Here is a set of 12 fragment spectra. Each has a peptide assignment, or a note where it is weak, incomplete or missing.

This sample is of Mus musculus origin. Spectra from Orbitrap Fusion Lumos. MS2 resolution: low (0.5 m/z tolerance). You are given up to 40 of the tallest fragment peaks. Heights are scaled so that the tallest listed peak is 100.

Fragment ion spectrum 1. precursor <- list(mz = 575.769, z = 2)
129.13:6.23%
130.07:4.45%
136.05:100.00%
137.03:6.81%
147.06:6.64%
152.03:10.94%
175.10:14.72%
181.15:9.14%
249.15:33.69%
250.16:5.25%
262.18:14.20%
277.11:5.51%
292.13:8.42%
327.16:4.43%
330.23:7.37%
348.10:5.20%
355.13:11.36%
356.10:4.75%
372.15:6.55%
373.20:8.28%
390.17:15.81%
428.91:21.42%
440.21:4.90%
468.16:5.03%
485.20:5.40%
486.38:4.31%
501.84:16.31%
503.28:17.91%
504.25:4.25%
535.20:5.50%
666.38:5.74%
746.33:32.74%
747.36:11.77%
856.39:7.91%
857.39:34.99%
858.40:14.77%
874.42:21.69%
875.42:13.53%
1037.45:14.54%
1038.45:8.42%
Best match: IYQY[Phospho]IQSR
P(correct): 0.75
Close rivals: LYQY[Phospho]ERAK [0.20]
Annotation, assuming the first: 136.05 Imm-Y, 175.10 y1, 249.15 a2, 262.18 y2, 277.11 b2, 372.15 y3-H2O, 373.20 y3-NH3, 390.17 y3, 428.91 y6-H2O^2, 485.20 y4-H2O, 503.28 y4, 504.25 y4 isotope, 746.33 y5, 747.36 y5 isotope, 856.39 y6-H2O, 857.39 y6-NH3, 858.40 y6-NH3 isotope, 874.42 y6, 875.42 y6 isotope, 1037.45 y7, 1038.45 y7 isotope

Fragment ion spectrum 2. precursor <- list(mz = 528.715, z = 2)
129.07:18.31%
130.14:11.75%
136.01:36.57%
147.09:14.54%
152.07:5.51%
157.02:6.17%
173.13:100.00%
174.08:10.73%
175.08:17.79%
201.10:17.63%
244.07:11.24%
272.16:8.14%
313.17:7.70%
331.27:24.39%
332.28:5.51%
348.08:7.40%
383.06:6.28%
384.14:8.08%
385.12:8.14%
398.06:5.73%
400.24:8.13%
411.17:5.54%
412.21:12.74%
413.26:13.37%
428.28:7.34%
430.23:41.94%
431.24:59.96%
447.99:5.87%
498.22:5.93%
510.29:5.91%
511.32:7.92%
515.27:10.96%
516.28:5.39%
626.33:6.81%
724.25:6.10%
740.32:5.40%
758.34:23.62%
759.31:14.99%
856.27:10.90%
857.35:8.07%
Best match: SLDQDS[Phospho]PSK
P(correct): 0.85
Close rivals: SLDQDSPS[Phospho]K [0.10]
Annotation, assuming the first: 129.07 y1-H2O, 147.09 y1, 173.13 a2, 201.10 b2, 313.17 y3-H2O, 331.27 y3, 400.24 y4-H3PO4, 498.22 y4, 515.27 y5-H3PO4, 724.25 y6-NH3, 758.34 y7-H3PO4, 759.31 y7-H3PO4 isotope, 856.27 y7

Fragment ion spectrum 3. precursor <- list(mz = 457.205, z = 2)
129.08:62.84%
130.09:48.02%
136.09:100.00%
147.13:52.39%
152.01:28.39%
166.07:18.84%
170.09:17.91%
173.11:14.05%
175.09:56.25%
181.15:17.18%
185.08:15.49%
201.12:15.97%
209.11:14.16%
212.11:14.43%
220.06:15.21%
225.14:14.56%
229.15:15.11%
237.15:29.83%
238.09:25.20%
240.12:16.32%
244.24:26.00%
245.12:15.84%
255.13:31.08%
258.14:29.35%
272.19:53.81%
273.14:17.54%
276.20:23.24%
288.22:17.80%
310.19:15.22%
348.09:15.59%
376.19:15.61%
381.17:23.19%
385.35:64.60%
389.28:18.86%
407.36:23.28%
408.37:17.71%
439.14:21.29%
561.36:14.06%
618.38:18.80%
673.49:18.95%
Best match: S[Phospho]QGTALEK
P(correct): 0.99
Annotation: 129.08 y1-H2O, 147.13 y1, 255.13 b3-H3PO4, 258.14 y2-H2O, 276.20 y2, 389.28 y3, 561.36 y5, 618.38 y6

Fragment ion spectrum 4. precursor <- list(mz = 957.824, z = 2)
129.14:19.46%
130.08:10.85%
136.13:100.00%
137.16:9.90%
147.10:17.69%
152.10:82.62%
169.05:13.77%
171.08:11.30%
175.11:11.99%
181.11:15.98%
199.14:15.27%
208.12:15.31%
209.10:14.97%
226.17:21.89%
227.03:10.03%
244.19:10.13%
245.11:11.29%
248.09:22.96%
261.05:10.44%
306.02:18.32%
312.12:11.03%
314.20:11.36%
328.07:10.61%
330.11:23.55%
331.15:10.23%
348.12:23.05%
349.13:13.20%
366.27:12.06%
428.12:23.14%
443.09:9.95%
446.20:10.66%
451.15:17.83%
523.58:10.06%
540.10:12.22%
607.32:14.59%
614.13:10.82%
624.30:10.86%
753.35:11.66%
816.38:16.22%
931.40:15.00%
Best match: ES[Phospho]DEDTEDAS[Phospho]ETDLAK
P(correct): 0.65
Close rivals: ESDEDT[Phospho]EDAS[Phospho]ETDLAK [0.20]; ES[Phospho]DEDTEDASET[Phospho]DLAK [0.15]
Annotation, assuming the first: 129.14 y1-H2O, 147.10 y1, 199.14 b2-H3PO4, 314.20 b3-H3PO4 or y3-NH3, 443.09 b4-H3PO4, 446.20 y4, 816.38 y8-H3PO4, 931.40 y9-H3PO4

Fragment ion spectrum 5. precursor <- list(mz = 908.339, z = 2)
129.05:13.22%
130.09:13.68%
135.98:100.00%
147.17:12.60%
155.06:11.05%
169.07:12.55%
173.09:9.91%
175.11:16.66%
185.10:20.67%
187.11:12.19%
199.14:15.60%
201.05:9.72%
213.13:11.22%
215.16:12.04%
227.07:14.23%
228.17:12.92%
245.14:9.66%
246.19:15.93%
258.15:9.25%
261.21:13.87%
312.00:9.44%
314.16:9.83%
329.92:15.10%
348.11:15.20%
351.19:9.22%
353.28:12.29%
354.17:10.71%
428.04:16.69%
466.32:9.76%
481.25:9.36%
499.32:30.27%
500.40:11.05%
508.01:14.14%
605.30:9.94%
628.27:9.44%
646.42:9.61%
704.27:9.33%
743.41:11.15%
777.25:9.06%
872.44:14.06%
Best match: VLS[Phospho]S[Phospho]TS[Phospho]EEDEPGVVK
P(correct): 0.30
Close rivals: VLS[Phospho]S[Phospho]T[Phospho]SEEDEPGVVK [0.25]; VLS[Phospho]ST[Phospho]S[Phospho]EEDEPGVVK [0.20]; VLSS[Phospho]T[Phospho]S[Phospho]EEDEPGVVK [0.15]
Annotation, assuming the first: 129.05 y1-H2O, 130.09 y1-NH3, 147.17 y1, 185.10 a2, 213.13 b2, 246.19 y2, 481.25 y5-H2O, 499.32 y5, 500.40 y5 isotope, 628.27 y6, 743.41 y7, 872.44 y8

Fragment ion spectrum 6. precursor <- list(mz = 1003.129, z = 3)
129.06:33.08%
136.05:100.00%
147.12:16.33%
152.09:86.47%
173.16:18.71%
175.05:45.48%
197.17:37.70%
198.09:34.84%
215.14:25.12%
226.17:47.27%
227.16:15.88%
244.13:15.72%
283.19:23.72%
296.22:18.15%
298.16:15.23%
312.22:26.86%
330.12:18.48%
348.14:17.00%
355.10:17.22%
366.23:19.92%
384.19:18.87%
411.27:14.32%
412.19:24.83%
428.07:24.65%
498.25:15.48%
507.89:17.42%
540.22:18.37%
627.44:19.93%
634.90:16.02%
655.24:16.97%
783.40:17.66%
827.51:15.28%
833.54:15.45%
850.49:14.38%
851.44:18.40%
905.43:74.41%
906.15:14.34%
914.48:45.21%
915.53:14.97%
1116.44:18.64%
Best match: not identified

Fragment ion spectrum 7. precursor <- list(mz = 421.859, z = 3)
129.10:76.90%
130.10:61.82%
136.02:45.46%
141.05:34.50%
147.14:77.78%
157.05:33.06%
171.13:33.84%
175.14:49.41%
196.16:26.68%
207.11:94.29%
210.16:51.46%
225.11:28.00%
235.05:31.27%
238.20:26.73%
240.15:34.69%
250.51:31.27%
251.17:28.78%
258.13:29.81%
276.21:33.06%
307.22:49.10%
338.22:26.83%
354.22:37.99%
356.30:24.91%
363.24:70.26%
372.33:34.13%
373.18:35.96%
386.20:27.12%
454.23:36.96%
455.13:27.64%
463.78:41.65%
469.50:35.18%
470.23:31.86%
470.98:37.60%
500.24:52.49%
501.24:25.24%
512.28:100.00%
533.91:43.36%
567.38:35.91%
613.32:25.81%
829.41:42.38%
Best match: VGT[Phospho]PTDIHSEK
P(correct): 0.99
Annotation: 129.10 a2 or y1-H2O, 147.14 y1, 157.05 b2, 240.15 b3-H3PO4, 258.13 y2-H2O, 276.21 y2, 307.22 y5^2, 338.22 b3, 363.24 y3, 463.78 y8^2, 500.24 y4, 613.32 y5, 829.41 y7

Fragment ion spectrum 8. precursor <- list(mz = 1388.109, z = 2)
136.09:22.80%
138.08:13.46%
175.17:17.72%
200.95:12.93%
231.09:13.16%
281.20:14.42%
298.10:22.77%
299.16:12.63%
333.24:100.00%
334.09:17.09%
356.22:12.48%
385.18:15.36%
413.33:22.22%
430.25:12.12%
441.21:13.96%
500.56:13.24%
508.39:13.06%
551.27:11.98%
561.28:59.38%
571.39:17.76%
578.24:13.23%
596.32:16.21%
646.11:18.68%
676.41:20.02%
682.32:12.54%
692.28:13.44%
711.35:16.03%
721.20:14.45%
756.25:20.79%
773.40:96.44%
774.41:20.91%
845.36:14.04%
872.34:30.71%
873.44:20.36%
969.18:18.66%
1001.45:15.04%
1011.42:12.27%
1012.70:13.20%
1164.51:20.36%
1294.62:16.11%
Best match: unknown

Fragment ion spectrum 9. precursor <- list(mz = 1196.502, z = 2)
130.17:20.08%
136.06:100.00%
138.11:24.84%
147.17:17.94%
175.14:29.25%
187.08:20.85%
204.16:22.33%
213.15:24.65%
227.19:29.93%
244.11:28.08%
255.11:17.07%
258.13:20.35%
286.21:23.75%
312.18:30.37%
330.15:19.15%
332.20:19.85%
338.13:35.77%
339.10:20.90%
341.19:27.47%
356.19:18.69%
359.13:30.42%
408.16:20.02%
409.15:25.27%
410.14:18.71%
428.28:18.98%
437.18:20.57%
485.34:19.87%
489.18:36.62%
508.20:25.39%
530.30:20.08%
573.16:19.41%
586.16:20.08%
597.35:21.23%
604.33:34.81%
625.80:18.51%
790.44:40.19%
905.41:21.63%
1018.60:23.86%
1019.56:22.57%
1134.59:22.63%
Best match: unassigned

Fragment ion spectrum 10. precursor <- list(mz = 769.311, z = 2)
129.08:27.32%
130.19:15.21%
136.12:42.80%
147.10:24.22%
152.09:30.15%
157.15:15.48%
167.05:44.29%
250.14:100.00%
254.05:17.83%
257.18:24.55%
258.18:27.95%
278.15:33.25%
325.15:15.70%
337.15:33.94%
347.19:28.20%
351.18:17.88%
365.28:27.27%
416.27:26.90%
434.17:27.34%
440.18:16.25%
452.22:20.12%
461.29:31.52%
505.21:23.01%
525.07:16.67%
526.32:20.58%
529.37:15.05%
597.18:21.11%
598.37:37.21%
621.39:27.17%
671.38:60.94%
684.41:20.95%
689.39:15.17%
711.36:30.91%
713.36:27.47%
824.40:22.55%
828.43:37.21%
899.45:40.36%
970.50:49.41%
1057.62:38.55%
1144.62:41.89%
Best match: ES[Phospho]PSSAADDHSVQK
P(correct): 0.98
Annotation: 129.08 y1-H2O, 147.10 y1, 257.18 y2-H2O, 258.18 y2-NH3, 461.29 y4, 529.37 y10^2, 598.37 y5, 621.39 y12^2, 713.36 y6, 828.43 y7, 899.45 y8, 970.50 y9, 1057.62 y10, 1144.62 y11

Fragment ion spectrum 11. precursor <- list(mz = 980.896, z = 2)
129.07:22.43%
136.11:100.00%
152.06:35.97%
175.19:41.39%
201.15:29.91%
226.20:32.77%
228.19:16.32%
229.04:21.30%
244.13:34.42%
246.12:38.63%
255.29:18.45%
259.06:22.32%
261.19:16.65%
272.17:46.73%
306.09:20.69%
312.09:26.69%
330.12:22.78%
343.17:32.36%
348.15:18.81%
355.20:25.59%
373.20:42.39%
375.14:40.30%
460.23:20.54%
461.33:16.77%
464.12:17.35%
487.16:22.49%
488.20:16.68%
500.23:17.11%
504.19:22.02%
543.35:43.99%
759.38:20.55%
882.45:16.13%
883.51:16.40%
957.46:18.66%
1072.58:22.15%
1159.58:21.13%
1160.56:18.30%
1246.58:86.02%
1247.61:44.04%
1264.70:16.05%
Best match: MNEEISSDS[Phospho]ESESLAPR
P(correct): 0.85
Close rivals: MNEEISSDSES[Phospho]ESLAPR [0.05]
Annotation, assuming the first: 175.19 y1, 228.19 b2-H2O, 229.04 b2-NH3, 246.12 b2, 272.17 y2, 343.17 y3, 375.14 b3, 487.16 b4-NH3, 504.19 b4, 543.35 y5, 759.38 y7, 957.46 y9-H3PO4, 1072.58 y10-H3PO4, 1159.58 y11-H3PO4, 1160.56 y11-H3PO4 isotope, 1246.58 y12-H3PO4, 1247.61 y12-H3PO4 isotope

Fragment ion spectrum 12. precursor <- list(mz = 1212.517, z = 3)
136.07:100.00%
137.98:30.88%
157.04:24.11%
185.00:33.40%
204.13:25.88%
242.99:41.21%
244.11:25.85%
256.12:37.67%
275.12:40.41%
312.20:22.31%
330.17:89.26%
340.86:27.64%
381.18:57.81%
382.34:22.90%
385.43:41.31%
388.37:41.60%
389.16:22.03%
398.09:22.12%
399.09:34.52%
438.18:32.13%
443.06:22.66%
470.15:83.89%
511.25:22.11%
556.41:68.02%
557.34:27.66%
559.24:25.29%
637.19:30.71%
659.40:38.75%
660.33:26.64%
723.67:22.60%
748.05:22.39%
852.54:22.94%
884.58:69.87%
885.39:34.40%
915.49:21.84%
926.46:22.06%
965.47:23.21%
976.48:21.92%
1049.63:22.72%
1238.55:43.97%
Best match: no peptide assigned